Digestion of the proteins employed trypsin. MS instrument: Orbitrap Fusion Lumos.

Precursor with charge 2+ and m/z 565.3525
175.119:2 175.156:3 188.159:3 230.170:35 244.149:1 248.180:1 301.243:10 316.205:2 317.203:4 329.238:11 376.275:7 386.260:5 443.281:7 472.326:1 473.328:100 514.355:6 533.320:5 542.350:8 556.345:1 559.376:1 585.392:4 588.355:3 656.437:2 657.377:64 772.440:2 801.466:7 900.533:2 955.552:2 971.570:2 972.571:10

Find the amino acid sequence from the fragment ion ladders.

In neutral form, the 2+ precursor at m/z 565.3525 has a mass of 1128.690 Da.

Start at 19.018 (water plus a proton) and follow the y series from the C-terminus:
y1 376.275: +357.257 = K(+229.16)
y2 473.328: +97.053 = P
y3 588.355: +115.027 = D
y? 801.466: +213.111 = possibly G + R, or N + V
What is left from the last y ion to MH+: 328.23 = V with the terminal +229.16

From a start of one proton (1.007), the b ions read from the N-terminal end:
b1 329.238: +328.231 = V with the terminal +229.16
b2 386.260: +57.022 = G
b3 443.281: +57.021 = G
b4 542.350: +99.069 = V
b5 657.377: +115.027 = D
How far from the last b ion to MH+ minus water? 454.31 = possibly K(+229.16) + P

With a calculated mass of 1128.691 Da, (+229.16)-VGGVDPK(+229.16) is the matched peptide.

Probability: 99%
Explained peaks:
intact tag 230.170
a1 301.243
b1 329.238
y1 376.275
b2 386.260
b3 443.281
y2 473.328
a4 514.355
b4 542.350
prec-H2O++ 556.345
y3 588.355
b5 657.377
y6 801.466